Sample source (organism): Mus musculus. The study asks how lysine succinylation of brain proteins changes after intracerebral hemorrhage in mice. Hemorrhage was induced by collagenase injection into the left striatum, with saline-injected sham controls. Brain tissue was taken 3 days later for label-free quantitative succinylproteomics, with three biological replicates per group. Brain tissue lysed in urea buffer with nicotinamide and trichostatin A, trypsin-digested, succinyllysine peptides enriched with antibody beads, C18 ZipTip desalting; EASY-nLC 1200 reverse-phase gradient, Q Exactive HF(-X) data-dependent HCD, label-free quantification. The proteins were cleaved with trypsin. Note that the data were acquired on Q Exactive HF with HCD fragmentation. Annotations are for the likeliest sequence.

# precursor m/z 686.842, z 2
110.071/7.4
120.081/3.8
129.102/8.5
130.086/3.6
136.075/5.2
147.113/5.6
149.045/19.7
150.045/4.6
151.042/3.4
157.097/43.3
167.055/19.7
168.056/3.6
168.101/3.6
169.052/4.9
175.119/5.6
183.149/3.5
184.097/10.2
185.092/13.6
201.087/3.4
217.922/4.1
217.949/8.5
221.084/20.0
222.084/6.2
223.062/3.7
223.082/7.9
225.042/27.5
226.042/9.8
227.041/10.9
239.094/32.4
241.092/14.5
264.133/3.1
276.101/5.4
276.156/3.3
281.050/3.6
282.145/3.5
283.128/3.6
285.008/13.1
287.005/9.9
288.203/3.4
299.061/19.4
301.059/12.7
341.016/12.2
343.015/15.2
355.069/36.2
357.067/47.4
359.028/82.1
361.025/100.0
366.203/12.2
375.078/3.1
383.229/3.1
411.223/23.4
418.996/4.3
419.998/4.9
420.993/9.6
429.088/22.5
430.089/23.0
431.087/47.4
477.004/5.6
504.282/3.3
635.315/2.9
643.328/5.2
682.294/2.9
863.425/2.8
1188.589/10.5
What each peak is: 129.102 y1-H2O | 130.086 y1-NH3 | 147.113 y1 | 157.097 a2 | 185.092 b2 | 264.133 b3-H2O | 282.145 b3 | 504.282 y5 | 635.315 y6 | 643.328 y11++ | 863.425 y7 | 1188.589 y10
Best match: SPPLDK(succ)MGNSVK (40%)
Observed mass: 1371.669 Da